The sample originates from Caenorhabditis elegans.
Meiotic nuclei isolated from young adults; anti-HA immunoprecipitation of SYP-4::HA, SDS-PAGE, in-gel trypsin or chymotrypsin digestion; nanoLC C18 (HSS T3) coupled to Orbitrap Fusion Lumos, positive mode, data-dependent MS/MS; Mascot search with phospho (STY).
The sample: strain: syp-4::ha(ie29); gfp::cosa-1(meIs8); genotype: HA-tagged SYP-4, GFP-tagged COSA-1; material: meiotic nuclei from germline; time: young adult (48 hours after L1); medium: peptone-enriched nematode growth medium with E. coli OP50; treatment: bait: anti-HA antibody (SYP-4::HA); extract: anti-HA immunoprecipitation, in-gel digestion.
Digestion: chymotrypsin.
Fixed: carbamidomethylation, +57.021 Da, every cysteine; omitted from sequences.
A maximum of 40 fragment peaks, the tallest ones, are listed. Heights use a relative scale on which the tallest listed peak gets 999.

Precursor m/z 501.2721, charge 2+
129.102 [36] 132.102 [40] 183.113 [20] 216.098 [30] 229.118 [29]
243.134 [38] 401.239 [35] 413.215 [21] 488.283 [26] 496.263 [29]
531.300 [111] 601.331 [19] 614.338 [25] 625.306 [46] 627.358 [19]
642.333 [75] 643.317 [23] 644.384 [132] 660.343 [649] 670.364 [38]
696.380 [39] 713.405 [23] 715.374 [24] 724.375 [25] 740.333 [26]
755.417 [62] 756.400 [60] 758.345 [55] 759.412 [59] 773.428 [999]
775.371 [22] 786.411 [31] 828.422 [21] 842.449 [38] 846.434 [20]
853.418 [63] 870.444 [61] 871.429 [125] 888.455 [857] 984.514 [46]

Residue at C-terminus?
The residue is leucine or isoleucine (L/I).

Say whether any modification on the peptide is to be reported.
The answer is no.

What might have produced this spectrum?
LDERRAEL (0.99)

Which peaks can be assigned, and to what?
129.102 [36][unknown] 132.102 [40][y1] 183.113 [20][unknown] 216.098 [30][unknown] 229.118 [29][b2]
243.134 [38][y2-H2O] 401.239 [35][unknown] 413.215 [21][unknown] 488.283 [26][y4] 496.263 [29][unknown]
531.300 [111][unknown] 601.331 [19][unknown] 614.338 [25][unknown] 625.306 [46][unknown] 627.358 [19][y5-NH3]
642.333 [75][unknown] 643.317 [23][unknown] 644.384 [132][y5] 660.343 [649][unknown] 670.364 [38][b5]
696.380 [39][unknown] 713.405 [23][unknown] 715.374 [24][unknown] 724.375 [25][b6-NH3] 740.333 [26][unknown]
755.417 [62][y6-H2O] 756.400 [60][y6-NH3] 758.345 [55][unknown] 759.412 [59][unknown] 773.428 [999][y6]
775.371 [22][unknown] 786.411 [31][unknown] 828.422 [21][unknown] 842.449 [38][a7] 846.434 [20][unknown]
853.418 [63][b7-NH3] 870.444 [61][b7] 871.429 [125][y7-NH3] 888.455 [857][y7] 984.514 [46][unknown]

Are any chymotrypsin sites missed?
It contains 1, located after L1.

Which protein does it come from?
Synaptonemal complex protein 4 (syp-4, Q9N5K3), residues 61 to 68.